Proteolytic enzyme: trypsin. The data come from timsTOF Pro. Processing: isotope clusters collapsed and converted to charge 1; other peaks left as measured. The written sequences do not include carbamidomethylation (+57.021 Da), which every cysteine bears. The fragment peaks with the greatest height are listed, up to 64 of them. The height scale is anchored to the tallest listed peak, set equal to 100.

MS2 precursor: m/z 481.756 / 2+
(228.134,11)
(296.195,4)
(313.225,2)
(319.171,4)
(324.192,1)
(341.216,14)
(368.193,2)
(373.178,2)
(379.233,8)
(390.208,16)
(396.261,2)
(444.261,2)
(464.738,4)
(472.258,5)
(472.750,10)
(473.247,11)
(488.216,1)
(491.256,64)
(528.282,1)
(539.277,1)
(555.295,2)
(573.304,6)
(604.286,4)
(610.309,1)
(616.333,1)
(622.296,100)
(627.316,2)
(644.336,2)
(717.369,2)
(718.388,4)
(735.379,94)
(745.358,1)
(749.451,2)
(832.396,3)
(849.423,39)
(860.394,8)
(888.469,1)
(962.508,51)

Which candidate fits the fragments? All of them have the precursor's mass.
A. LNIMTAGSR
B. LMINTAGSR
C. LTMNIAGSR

LNIMTAGSR, listed as A. Match counts for b and y ions: 12 for A, 8 for B and 5 for C.

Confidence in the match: firm, 99%
Explained peaks:
| m/z | ion |
|---|---|
| 228.134 | b(2) |
| 313.225 | a(3) |
| 319.171 | y(3) |
| 324.192 | b(3)-NH3 |
| 341.216 | b(3) |
| 368.193 | y(7)++ |
| 373.178 | y(4)-NH3 |
| 390.208 | y(4) |
| 444.261 | a(4) |
| 472.258 | b(4) |
| 472.750 | prec-H2O++ |
| 473.247 | prec-NH3++ |
| 491.256 | y(5) |
| 555.295 | b(5)-H2O |
| 573.304 | b(5) |
| 604.286 | y(6)-H2O |
| 622.296 | y(6) |
| 627.316 | b(6)-NH3 |
| 644.336 | b(6) |
| 717.369 | y(7)-H2O |
| 735.379 | y(7) |
| 832.396 | y(8)-NH3 |
| 849.423 | y(8) |
| 962.508 | prec |